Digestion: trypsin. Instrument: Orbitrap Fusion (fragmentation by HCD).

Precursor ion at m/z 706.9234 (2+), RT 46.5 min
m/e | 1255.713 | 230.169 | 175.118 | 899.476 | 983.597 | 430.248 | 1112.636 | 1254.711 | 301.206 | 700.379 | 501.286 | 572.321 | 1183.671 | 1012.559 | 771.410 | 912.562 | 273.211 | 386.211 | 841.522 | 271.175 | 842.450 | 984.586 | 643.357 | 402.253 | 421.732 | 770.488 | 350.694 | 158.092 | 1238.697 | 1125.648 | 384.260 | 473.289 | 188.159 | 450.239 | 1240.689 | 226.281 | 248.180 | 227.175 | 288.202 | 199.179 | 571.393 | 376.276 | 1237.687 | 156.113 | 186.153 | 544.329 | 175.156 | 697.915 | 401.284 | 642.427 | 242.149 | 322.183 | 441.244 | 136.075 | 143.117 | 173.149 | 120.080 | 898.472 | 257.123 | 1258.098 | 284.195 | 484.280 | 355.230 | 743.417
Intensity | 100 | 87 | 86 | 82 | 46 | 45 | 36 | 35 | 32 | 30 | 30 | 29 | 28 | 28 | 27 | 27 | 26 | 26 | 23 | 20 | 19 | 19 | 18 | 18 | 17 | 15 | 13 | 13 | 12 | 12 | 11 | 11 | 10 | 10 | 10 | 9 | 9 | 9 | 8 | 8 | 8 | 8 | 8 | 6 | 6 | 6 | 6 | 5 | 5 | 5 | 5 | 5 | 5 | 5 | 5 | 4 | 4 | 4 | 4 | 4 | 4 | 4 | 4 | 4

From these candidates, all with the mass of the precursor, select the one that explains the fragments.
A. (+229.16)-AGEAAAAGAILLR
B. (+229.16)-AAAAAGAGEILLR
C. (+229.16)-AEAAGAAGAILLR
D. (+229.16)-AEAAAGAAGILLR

Final answer: D, (+229.16)-AEAAAGAAGILLR. Count the b and y ions that match: 11 for A, 8 for B, 17 for C and 21 for D.

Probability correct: 0.99
Fragment assignments:
mz,ion
230.169,whole tag
175.118,y1
899.476,b9
983.597,y11
430.248,b2
1112.636,y12
301.206,b1
700.379,b6
501.286,b3
572.321,b4
1012.559,b10
771.410,b7
912.562,y10
273.211,a1
841.522,y9
271.175,y2-NH3
842.450,b8
643.357,b5
402.253,a2
770.488,y8
158.092,y1-NH3
1125.648,b11
384.260,y3-NH3
473.289,a3
227.175,internal-IL
288.202,y2
199.179,internal-IL-CO
571.393,y5
544.329,a4
697.915,precursor-H2O²⁺
401.284,y3
642.427,y6
242.149,internal-AGI
257.123,internal-GAAG
284.195,internal-GIL
355.230,internal-AGIL
743.417,a7